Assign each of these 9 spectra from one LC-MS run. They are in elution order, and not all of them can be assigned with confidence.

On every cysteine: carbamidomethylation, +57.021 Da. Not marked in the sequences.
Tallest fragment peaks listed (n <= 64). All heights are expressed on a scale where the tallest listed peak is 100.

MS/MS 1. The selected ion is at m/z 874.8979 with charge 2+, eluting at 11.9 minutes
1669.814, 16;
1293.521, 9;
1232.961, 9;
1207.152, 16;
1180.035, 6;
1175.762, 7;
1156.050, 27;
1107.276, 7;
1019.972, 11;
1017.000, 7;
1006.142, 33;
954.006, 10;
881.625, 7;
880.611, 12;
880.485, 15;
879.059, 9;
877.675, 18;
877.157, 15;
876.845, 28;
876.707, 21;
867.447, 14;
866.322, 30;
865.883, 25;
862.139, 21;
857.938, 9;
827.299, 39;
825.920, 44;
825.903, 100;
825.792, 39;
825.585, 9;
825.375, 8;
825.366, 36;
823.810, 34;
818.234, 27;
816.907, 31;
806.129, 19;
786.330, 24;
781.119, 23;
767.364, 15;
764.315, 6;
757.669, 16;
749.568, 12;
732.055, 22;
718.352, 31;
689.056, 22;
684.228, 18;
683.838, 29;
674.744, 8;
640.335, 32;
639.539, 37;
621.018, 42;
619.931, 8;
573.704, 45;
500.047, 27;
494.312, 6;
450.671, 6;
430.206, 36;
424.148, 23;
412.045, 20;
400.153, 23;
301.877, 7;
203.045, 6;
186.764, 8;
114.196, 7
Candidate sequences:
1. SKS(+79.97)DGEAKPEPSPSPR, 0.60
2. S(+79.97)KSDGEAKPEPSPSPR, 0.30
The peaks do not settle the modification site.
Fragment assignments (first sequence):
1669.814, 16 = n/a;
1293.521, 9 = b12;
1232.961, 9 = n/a;
1207.152, 16 = n/a;
1180.035, 6 = n/a;
1175.762, 7 = n/a;
1156.050, 27 = n/a;
1107.276, 7 = n/a;
1019.972, 11 = n/a;
1017.000, 7 = n/a;
1006.142, 33 = n/a;
954.006, 10 = n/a;
881.625, 7 = n/a;
880.611, 12 = n/a;
880.485, 15 = n/a;
879.059, 9 = n/a;
877.675, 18 = n/a;
877.157, 15 = n/a;
876.845, 28 = n/a;
876.707, 21 = n/a;
867.447, 14 = n/a;
866.322, 30 = b8-NH3;
865.883, 25 = prec-H2O++;
862.139, 21 = n/a;
857.938, 9 = n/a;
827.299, 39 = n/a;
825.920, 44 = n/a;
825.903, 100 = prec-H3PO4++;
825.792, 39 = n/a;
825.585, 9 = n/a;
825.375, 8 = n/a;
825.366, 36 = n/a;
823.810, 34 = n/a;
818.234, 27 = n/a;
816.907, 31 = n/a;
806.129, 19 = n/a;
786.330, 24 = n/a;
781.119, 23 = n/a;
767.364, 15 = n/a;
764.315, 6 = n/a;
757.669, 16 = n/a;
749.568, 12 = n/a;
732.055, 22 = n/a;
718.352, 31 = y14-H3PO4++;
689.056, 22 = n/a;
684.228, 18 = b6;
683.838, 29 = y13++;
674.744, 8 = n/a;
640.335, 32 = y6;
639.539, 37 = n/a;
621.018, 42 = n/a;
619.931, 8 = n/a;
573.704, 45 = n/a;
500.047, 27 = n/a;
494.312, 6 = n/a;
450.671, 6 = n/a;
430.206, 36 = n/a;
424.148, 23 = n/a;
412.045, 20 = n/a;
400.153, 23 = n/a;
301.877, 7 = n/a;
203.045, 6 = n/a;
186.764, 8 = n/a;
114.196, 7 = n/a

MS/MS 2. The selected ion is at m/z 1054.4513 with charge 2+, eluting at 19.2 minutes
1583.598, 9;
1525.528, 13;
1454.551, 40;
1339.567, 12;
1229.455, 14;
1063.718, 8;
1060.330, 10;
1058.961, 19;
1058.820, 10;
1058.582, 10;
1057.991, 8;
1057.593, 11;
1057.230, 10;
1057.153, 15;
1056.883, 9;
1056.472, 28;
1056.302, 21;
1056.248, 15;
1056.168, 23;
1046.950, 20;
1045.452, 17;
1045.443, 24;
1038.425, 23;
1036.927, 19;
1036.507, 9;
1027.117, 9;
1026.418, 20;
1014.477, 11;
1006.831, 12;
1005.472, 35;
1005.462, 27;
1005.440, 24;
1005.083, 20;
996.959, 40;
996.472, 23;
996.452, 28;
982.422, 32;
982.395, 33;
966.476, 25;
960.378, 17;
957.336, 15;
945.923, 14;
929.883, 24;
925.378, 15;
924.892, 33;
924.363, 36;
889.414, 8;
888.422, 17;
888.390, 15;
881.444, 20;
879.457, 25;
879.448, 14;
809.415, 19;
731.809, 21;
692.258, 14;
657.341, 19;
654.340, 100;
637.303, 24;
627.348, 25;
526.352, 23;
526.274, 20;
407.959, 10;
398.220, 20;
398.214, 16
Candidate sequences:
1. FIHQQPQSSS(+79.97)PVY(+79.97)GSSAK, 0.55
2. FIHQQPQSS(+79.97)SPVY(+79.97)GSSAK, 0.20
3. FIHQQPQSSS(+79.97)PVYGS(+79.97)SAK, 0.05
4. something unlisted, 0.20
The peaks do not settle the modification site.
Fragment assignments (first sequence):
1583.598, 9 = n/a;
1525.528, 13 = n/a;
1454.551, 40 = y13;
1339.567, 12 = n/a;
1229.455, 14 = y11;
1063.718, 8 = n/a;
1060.330, 10 = n/a;
1058.961, 19 = n/a;
1058.820, 10 = n/a;
1058.582, 10 = n/a;
1057.991, 8 = n/a;
1057.593, 11 = n/a;
1057.230, 10 = n/a;
1057.153, 15 = n/a;
1056.883, 9 = n/a;
1056.472, 28 = n/a;
1056.302, 21 = n/a;
1056.248, 15 = n/a;
1056.168, 23 = n/a;
1046.950, 20 = n/a;
1045.452, 17 = n/a;
1045.443, 24 = prec-H2O++;
1038.425, 23 = n/a;
1036.927, 19 = n/a;
1036.507, 9 = n/a;
1027.117, 9 = n/a;
1026.418, 20 = n/a;
1014.477, 11 = n/a;
1006.831, 12 = n/a;
1005.472, 35 = n/a;
1005.462, 27 = prec-H3PO4++;
1005.440, 24 = n/a;
1005.083, 20 = n/a;
996.959, 40 = n/a;
996.472, 23 = n/a;
996.452, 28 = n/a;
982.422, 32 = n/a;
982.395, 33 = n/a;
966.476, 25 = b8;
960.378, 17 = n/a;
957.336, 15 = n/a;
945.923, 14 = n/a;
929.883, 24 = n/a;
925.378, 15 = n/a;
924.892, 33 = n/a;
924.363, 36 = y16++;
889.414, 8 = n/a;
888.422, 17 = n/a;
888.390, 15 = y8;
881.444, 20 = n/a;
879.457, 25 = n/a;
879.448, 14 = b7;
809.415, 19 = n/a;
731.809, 21 = n/a;
692.258, 14 = y6;
657.341, 19 = n/a;
654.340, 100 = b5;
637.303, 24 = b5-NH3;
627.348, 25 = n/a;
526.352, 23 = n/a;
526.274, 20 = b4;
407.959, 10 = n/a;
398.220, 20 = b3;
398.214, 16 = n/a

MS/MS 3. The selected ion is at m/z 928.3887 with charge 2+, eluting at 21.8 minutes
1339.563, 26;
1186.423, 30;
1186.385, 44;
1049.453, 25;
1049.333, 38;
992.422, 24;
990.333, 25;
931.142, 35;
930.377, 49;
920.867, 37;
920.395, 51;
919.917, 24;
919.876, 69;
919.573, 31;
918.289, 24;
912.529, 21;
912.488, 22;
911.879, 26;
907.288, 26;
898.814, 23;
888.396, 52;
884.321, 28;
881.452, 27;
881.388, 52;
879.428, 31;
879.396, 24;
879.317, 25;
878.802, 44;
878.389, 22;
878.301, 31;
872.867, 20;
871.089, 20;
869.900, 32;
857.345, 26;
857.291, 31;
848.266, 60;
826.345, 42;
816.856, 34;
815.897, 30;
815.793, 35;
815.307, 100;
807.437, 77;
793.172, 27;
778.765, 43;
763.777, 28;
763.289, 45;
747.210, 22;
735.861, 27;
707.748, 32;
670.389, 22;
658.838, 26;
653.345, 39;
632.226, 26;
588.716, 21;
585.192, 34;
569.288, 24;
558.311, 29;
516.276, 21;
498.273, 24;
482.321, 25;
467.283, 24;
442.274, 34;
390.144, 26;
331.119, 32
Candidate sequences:
1. LISQDIHSNTY(+79.97)NY(+79.97)K, 0.98
Fragment assignments:
1339.563, 26 = n/a;
1186.423, 30 = n/a;
1186.385, 44 = y8;
1049.453, 25 = n/a;
1049.333, 38 = y7;
992.422, 24 = n/a;
990.333, 25 = n/a;
931.142, 35 = n/a;
930.377, 49 = n/a;
920.867, 37 = n/a;
920.395, 51 = n/a;
919.917, 24 = n/a;
919.876, 69 = prec-NH3++;
919.573, 31 = n/a;
918.289, 24 = n/a;
912.529, 21 = n/a;
912.488, 22 = n/a;
911.879, 26 = n/a;
907.288, 26 = n/a;
898.814, 23 = n/a;
888.396, 52 = n/a;
884.321, 28 = n/a;
881.452, 27 = n/a;
881.388, 52 = n/a;
879.428, 31 = n/a;
879.396, 24 = prec-H3PO4++;
879.317, 25 = n/a;
878.802, 44 = n/a;
878.389, 22 = n/a;
878.301, 31 = n/a;
872.867, 20 = n/a;
871.089, 20 = n/a;
869.900, 32 = n/a;
857.345, 26 = n/a;
857.291, 31 = n/a;
848.266, 60 = y5;
826.345, 42 = n/a;
816.856, 34 = n/a;
815.897, 30 = n/a;
815.793, 35 = n/a;
815.307, 100 = y12++;
807.437, 77 = b7;
793.172, 27 = n/a;
778.765, 43 = n/a;
763.777, 28 = n/a;
763.289, 45 = n/a;
747.210, 22 = y4;
735.861, 27 = n/a;
707.748, 32 = y10++;
670.389, 22 = b6;
658.838, 26 = n/a;
653.345, 39 = b6-NH3;
632.226, 26 = n/a;
588.716, 21 = n/a;
585.192, 34 = y8-NH3++;
569.288, 24 = n/a;
558.311, 29 = n/a;
516.276, 21 = n/a;
498.273, 24 = n/a;
482.321, 25 = n/a;
467.283, 24 = n/a;
442.274, 34 = b4;
390.144, 26 = y2;
331.119, 32 = n/a

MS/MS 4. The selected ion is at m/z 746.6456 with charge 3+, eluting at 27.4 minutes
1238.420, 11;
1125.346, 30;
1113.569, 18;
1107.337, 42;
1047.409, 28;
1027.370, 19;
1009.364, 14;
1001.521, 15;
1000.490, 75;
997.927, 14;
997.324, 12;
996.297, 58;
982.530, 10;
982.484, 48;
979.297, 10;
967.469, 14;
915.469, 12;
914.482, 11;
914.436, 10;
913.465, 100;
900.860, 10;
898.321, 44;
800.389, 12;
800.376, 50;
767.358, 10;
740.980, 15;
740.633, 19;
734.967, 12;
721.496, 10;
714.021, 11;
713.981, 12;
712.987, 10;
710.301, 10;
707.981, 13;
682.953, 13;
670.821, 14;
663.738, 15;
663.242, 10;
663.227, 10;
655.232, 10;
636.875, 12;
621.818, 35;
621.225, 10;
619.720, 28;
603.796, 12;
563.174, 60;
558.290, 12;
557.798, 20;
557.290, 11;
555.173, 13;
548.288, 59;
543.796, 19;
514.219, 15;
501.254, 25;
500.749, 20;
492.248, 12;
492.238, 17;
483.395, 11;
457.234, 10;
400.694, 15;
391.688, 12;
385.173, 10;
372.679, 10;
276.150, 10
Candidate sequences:
1. KPAESETGLSLEDS(+79.97)DCYEK, 0.80
2. KPAESETGLSLEDSDCY(+79.97)EK, 0.05
The peaks do not settle the modification site.
Fragment assignments (first sequence):
1238.420, 11 = y9;
1125.346, 30 = y8;
1113.569, 18 = b11;
1107.337, 42 = y8-H2O;
1047.409, 28 = n/a;
1027.370, 19 = y8-H3PO4;
1009.364, 14 = n/a;
1001.521, 15 = n/a;
1000.490, 75 = b10;
997.927, 14 = n/a;
997.324, 12 = n/a;
996.297, 58 = y7;
982.530, 10 = n/a;
982.484, 48 = b10-H2O;
979.297, 10 = n/a;
967.469, 14 = n/a;
915.469, 12 = n/a;
914.482, 11 = n/a;
914.436, 10 = n/a;
913.465, 100 = b9;
900.860, 10 = n/a;
898.321, 44 = y7-H3PO4;
800.389, 12 = n/a;
800.376, 50 = b8;
767.358, 10 = n/a;
740.980, 15 = prec-NH3+++;
740.633, 19 = prec-H2O+++;
734.967, 12 = n/a;
721.496, 10 = n/a;
714.021, 11 = n/a;
713.981, 12 = prec-H3PO4+++;
712.987, 10 = n/a;
710.301, 10 = n/a;
707.981, 13 = n/a;
682.953, 13 = n/a;
670.821, 14 = b13-NH3++;
663.738, 15 = n/a;
663.242, 10 = n/a;
663.227, 10 = y10++;
655.232, 10 = n/a;
636.875, 12 = n/a;
621.818, 35 = b12++;
621.225, 10 = n/a;
619.720, 28 = y9++;
603.796, 12 = n/a;
563.174, 60 = y8++;
558.290, 12 = n/a;
557.798, 20 = n/a;
557.290, 11 = b11++;
555.173, 13 = n/a;
548.288, 59 = b11-H2O++;
543.796, 19 = n/a;
514.219, 15 = n/a;
501.254, 25 = b10++ iso1;
500.749, 20 = b10++;
492.248, 12 = n/a;
492.238, 17 = b10-NH3++;
483.395, 11 = n/a;
457.234, 10 = b9++;
400.694, 15 = b8++;
391.688, 12 = b8-H2O++;
385.173, 10 = int(PAES);
372.679, 10 = n/a;
276.150, 10 = y2

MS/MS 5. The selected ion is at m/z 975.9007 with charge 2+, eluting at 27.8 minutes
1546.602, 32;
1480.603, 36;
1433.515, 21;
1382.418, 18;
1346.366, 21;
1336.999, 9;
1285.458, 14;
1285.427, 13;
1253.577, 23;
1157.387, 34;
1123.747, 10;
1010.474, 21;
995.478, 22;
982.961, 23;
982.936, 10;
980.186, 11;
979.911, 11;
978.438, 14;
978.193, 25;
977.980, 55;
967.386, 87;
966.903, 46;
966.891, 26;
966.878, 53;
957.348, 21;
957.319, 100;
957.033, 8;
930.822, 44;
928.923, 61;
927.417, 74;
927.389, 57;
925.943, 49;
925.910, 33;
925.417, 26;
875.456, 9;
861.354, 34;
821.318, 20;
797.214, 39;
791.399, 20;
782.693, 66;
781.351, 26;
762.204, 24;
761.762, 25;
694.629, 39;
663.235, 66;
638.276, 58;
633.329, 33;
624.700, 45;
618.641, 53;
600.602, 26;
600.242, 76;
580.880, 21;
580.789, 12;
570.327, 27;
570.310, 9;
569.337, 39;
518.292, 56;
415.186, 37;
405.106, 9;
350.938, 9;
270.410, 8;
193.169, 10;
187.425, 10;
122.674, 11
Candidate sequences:
1. KVY(+79.97)ENY(+79.97)PTYDLTER, 0.90
Fragment assignments:
1546.602, 32 = b11;
1480.603, 36 = y11;
1433.515, 21 = b10;
1382.418, 18 = n/a;
1346.366, 21 = n/a;
1336.999, 9 = n/a;
1285.458, 14 = n/a;
1285.427, 13 = n/a;
1253.577, 23 = n/a;
1157.387, 34 = n/a;
1123.747, 10 = n/a;
1010.474, 21 = n/a;
995.478, 22 = n/a;
982.961, 23 = n/a;
982.936, 10 = n/a;
980.186, 11 = n/a;
979.911, 11 = n/a;
978.438, 14 = n/a;
978.193, 25 = n/a;
977.980, 55 = n/a;
967.386, 87 = prec-NH3++;
966.903, 46 = n/a;
966.891, 26 = prec-H2O++;
966.878, 53 = n/a;
957.348, 21 = n/a;
957.319, 100 = b6;
957.033, 8 = n/a;
930.822, 44 = n/a;
928.923, 61 = n/a;
927.417, 74 = n/a;
927.389, 57 = n/a;
925.943, 49 = n/a;
925.910, 33 = n/a;
925.417, 26 = n/a;
875.456, 9 = n/a;
861.354, 34 = n/a;
821.318, 20 = n/a;
797.214, 39 = n/a;
791.399, 20 = n/a;
782.693, 66 = n/a;
781.351, 26 = n/a;
762.204, 24 = n/a;
761.762, 25 = n/a;
694.629, 39 = n/a;
663.235, 66 = n/a;
638.276, 58 = n/a;
633.329, 33 = y5;
624.700, 45 = n/a;
618.641, 53 = n/a;
600.602, 26 = n/a;
600.242, 76 = b4;
580.880, 21 = n/a;
580.789, 12 = n/a;
570.327, 27 = n/a;
570.310, 9 = n/a;
569.337, 39 = n/a;
518.292, 56 = y4;
415.186, 37 = n/a;
405.106, 9 = n/a;
350.938, 9 = n/a;
270.410, 8 = n/a;
193.169, 10 = n/a;
187.425, 10 = n/a;
122.674, 11 = n/a

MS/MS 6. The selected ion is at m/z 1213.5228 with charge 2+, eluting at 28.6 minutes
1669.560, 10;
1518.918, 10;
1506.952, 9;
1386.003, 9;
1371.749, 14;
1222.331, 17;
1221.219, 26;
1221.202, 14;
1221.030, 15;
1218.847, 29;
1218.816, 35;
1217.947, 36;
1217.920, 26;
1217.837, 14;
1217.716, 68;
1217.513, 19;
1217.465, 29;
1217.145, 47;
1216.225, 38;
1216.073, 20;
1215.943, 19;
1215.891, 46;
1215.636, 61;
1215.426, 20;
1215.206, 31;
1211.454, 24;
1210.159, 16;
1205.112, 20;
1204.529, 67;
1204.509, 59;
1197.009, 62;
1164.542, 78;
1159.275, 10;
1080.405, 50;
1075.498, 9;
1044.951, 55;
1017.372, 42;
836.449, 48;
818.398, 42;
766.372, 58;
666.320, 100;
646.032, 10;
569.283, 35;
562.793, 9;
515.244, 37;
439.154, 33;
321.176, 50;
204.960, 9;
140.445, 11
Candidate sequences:
1. HGDEIITSTTSNY(+79.97)ETQTFSSK, 0.40
2. HGDEIITSTTS(+79.97)NYETQTFSSK, 0.05
3. HGDEIITS(+79.97)TTSNYETQTFSSK, 0.05
4. something unlisted, 0.50
The peaks do not settle the modification site.
Fragment assignments (first sequence):
1669.560, 10 = n/a;
1518.918, 10 = n/a;
1506.952, 9 = n/a;
1386.003, 9 = n/a;
1371.749, 14 = n/a;
1222.331, 17 = n/a;
1221.219, 26 = n/a;
1221.202, 14 = n/a;
1221.030, 15 = n/a;
1218.847, 29 = n/a;
1218.816, 35 = n/a;
1217.947, 36 = n/a;
1217.920, 26 = n/a;
1217.837, 14 = n/a;
1217.716, 68 = n/a;
1217.513, 19 = n/a;
1217.465, 29 = n/a;
1217.145, 47 = n/a;
1216.225, 38 = n/a;
1216.073, 20 = n/a;
1215.943, 19 = n/a;
1215.891, 46 = n/a;
1215.636, 61 = n/a;
1215.426, 20 = n/a;
1215.206, 31 = n/a;
1211.454, 24 = n/a;
1210.159, 16 = n/a;
1205.112, 20 = n/a;
1204.529, 67 = n/a;
1204.509, 59 = prec-H2O++;
1197.009, 62 = n/a;
1164.542, 78 = prec-H3PO4++;
1159.275, 10 = n/a;
1080.405, 50 = n/a;
1075.498, 9 = n/a;
1044.951, 55 = n/a;
1017.372, 42 = n/a;
836.449, 48 = n/a;
818.398, 42 = n/a;
766.372, 58 = b7;
666.320, 100 = n/a;
646.032, 10 = n/a;
569.283, 35 = y5;
562.793, 9 = n/a;
515.244, 37 = n/a;
439.154, 33 = b4;
321.176, 50 = y3;
204.960, 9 = n/a;
140.445, 11 = n/a

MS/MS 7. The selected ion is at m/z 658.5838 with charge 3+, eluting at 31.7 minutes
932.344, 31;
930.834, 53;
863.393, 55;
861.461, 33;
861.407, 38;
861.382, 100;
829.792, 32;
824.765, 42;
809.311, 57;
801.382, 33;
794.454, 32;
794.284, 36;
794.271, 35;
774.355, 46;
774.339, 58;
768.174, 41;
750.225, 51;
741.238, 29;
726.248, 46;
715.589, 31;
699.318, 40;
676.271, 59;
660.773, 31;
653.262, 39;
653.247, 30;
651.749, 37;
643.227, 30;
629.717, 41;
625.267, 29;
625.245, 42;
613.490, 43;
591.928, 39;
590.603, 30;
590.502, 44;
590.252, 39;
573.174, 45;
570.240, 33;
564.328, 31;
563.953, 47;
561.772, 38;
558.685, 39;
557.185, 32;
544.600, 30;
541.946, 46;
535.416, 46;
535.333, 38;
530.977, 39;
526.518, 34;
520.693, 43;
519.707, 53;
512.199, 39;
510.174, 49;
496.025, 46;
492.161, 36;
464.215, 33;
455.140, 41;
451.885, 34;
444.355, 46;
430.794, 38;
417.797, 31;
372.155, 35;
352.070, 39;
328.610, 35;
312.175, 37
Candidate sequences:
1. LY(+79.97)CHAPCMSGY(+79.97)LVDK, 0.90
Fragment assignments:
932.344, 31 = n/a;
930.834, 53 = y14++;
863.393, 55 = n/a;
861.461, 33 = n/a;
861.407, 38 = n/a;
861.382, 100 = y7;
829.792, 32 = n/a;
824.765, 42 = n/a;
809.311, 57 = y13++;
801.382, 33 = n/a;
794.454, 32 = n/a;
794.284, 36 = n/a;
794.271, 35 = n/a;
774.355, 46 = n/a;
774.339, 58 = y6;
768.174, 41 = n/a;
750.225, 51 = n/a;
741.238, 29 = n/a;
726.248, 46 = n/a;
715.589, 31 = n/a;
699.318, 40 = y5-H2O;
676.271, 59 = n/a;
660.773, 31 = y11++;
653.262, 39 = n/a;
653.247, 30 = n/a;
651.749, 37 = n/a;
643.227, 30 = n/a;
629.717, 41 = n/a;
625.267, 29 = n/a;
625.245, 42 = y10++;
613.490, 43 = n/a;
591.928, 39 = n/a;
590.603, 30 = n/a;
590.502, 44 = n/a;
590.252, 39 = n/a;
573.174, 45 = n/a;
570.240, 33 = n/a;
564.328, 31 = n/a;
563.953, 47 = n/a;
561.772, 38 = n/a;
558.685, 39 = n/a;
557.185, 32 = b8++;
544.600, 30 = n/a;
541.946, 46 = n/a;
535.416, 46 = n/a;
535.333, 38 = n/a;
530.977, 39 = n/a;
526.518, 34 = n/a;
520.693, 43 = n/a;
519.707, 53 = n/a;
512.199, 39 = n/a;
510.174, 49 = n/a;
496.025, 46 = n/a;
492.161, 36 = n/a;
464.215, 33 = n/a;
455.140, 41 = n/a;
451.885, 34 = n/a;
444.355, 46 = n/a;
430.794, 38 = n/a;
417.797, 31 = n/a;
372.155, 35 = n/a;
352.070, 39 = n/a;
328.610, 35 = n/a;
312.175, 37 = n/a

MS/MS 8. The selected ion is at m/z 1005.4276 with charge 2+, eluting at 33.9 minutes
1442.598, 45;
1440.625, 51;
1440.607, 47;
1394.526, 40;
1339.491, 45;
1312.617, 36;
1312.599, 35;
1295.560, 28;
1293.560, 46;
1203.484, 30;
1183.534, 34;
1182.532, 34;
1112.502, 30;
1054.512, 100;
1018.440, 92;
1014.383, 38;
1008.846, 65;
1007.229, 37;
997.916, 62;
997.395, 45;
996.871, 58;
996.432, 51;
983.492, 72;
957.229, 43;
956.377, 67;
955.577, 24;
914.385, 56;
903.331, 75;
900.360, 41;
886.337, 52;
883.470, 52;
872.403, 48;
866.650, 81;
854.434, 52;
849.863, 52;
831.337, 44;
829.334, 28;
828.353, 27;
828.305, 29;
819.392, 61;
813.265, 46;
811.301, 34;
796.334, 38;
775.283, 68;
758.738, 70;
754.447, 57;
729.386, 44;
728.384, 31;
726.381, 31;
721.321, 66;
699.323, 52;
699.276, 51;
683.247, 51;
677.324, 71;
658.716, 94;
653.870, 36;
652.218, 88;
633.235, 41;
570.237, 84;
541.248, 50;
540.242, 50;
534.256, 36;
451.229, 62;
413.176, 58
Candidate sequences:
1. Y(+79.97)VNLEEADNQTLDSYR, 0.90
Fragment assignments:
1442.598, 45 = n/a;
1440.625, 51 = y12;
1440.607, 47 = n/a;
1394.526, 40 = n/a;
1339.491, 45 = n/a;
1312.617, 36 = n/a;
1312.599, 35 = n/a;
1295.560, 28 = n/a;
1293.560, 46 = n/a;
1203.484, 30 = n/a;
1183.534, 34 = y10 iso1;
1182.532, 34 = y10;
1112.502, 30 = n/a;
1054.512, 100 = n/a;
1018.440, 92 = n/a;
1014.383, 38 = b8;
1008.846, 65 = n/a;
1007.229, 37 = n/a;
997.916, 62 = n/a;
997.395, 45 = n/a;
996.871, 58 = n/a;
996.432, 51 = prec-H2O++;
983.492, 72 = n/a;
957.229, 43 = n/a;
956.377, 67 = n/a;
955.577, 24 = n/a;
914.385, 56 = n/a;
903.331, 75 = n/a;
900.360, 41 = n/a;
886.337, 52 = n/a;
883.470, 52 = n/a;
872.403, 48 = n/a;
866.650, 81 = n/a;
854.434, 52 = n/a;
849.863, 52 = n/a;
831.337, 44 = n/a;
829.334, 28 = n/a;
828.353, 27 = n/a;
828.305, 29 = n/a;
819.392, 61 = n/a;
813.265, 46 = n/a;
811.301, 34 = n/a;
796.334, 38 = n/a;
775.283, 68 = n/a;
758.738, 70 = n/a;
754.447, 57 = n/a;
729.386, 44 = n/a;
728.384, 31 = n/a;
726.381, 31 = n/a;
721.321, 66 = n/a;
699.323, 52 = n/a;
699.276, 51 = b5;
683.247, 51 = n/a;
677.324, 71 = n/a;
658.716, 94 = n/a;
653.870, 36 = n/a;
652.218, 88 = n/a;
633.235, 41 = n/a;
570.237, 84 = b4;
541.248, 50 = n/a;
540.242, 50 = y4;
534.256, 36 = n/a;
451.229, 62 = n/a;
413.176, 58 = n/a

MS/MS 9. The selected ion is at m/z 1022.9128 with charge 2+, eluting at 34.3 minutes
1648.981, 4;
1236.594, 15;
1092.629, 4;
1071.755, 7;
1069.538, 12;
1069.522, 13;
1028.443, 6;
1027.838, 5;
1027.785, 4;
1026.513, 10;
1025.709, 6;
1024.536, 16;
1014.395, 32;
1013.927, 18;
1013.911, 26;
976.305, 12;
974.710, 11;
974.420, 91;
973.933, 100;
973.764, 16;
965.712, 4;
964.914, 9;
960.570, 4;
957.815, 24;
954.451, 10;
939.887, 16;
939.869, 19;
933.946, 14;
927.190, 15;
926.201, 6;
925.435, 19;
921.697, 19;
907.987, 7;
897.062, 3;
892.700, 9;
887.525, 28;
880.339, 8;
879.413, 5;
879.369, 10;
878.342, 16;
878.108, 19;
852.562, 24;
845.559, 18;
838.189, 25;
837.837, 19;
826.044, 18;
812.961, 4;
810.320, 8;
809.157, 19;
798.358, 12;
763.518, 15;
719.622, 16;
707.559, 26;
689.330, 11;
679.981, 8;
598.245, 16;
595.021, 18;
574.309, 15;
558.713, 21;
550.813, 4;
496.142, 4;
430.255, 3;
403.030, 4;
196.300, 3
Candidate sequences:
1. APSDTGS(+79.97)LS(+79.97)PPWDQDRR, 0.65
2. APSDT(+79.97)GSLS(+79.97)PPWDQDRR, 0.15
3. something unlisted, 0.20
The peaks do not settle the modification site.
Fragment assignments (first sequence):
1648.981, 4 = n/a;
1236.594, 15 = n/a;
1092.629, 4 = n/a;
1071.755, 7 = n/a;
1069.538, 12 = n/a;
1069.522, 13 = y8;
1028.443, 6 = n/a;
1027.838, 5 = n/a;
1027.785, 4 = n/a;
1026.513, 10 = n/a;
1025.709, 6 = n/a;
1024.536, 16 = n/a;
1014.395, 32 = prec-NH3++;
1013.927, 18 = n/a;
1013.911, 26 = prec-H2O++;
976.305, 12 = b9;
974.710, 11 = n/a;
974.420, 91 = n/a;
973.933, 100 = prec-H3PO4++;
973.764, 16 = n/a;
965.712, 4 = n/a;
964.914, 9 = n/a;
960.570, 4 = n/a;
957.815, 24 = n/a;
954.451, 10 = y7-H2O;
939.887, 16 = n/a;
939.869, 19 = n/a;
933.946, 14 = n/a;
927.190, 15 = n/a;
926.201, 6 = n/a;
925.435, 19 = n/a;
921.697, 19 = n/a;
907.987, 7 = n/a;
897.062, 3 = n/a;
892.700, 9 = n/a;
887.525, 28 = n/a;
880.339, 8 = n/a;
879.413, 5 = n/a;
879.369, 10 = n/a;
878.342, 16 = b9-H3PO4;
878.108, 19 = n/a;
852.562, 24 = n/a;
845.559, 18 = n/a;
838.189, 25 = n/a;
837.837, 19 = y13++;
826.044, 18 = n/a;
812.961, 4 = n/a;
810.320, 8 = n/a;
809.157, 19 = n/a;
798.358, 12 = int(PWDQDR);
763.518, 15 = n/a;
719.622, 16 = n/a;
707.559, 26 = n/a;
689.330, 11 = y5;
679.981, 8 = n/a;
598.245, 16 = b7-H3PO4;
595.021, 18 = n/a;
574.309, 15 = y4;
558.713, 21 = n/a;
550.813, 4 = n/a;
496.142, 4 = n/a;
430.255, 3 = n/a;
403.030, 4 = n/a;
196.300, 3 = n/a

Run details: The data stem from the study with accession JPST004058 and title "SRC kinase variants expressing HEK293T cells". The origin of the sample is Homo sapiens. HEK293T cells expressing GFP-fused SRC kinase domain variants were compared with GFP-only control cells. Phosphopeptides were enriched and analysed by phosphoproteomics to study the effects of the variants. The sample: strain: HEK293T; material: cell lysate; extract: TiO2 phosphopeptide enrichment. Digestion protease: trypsin.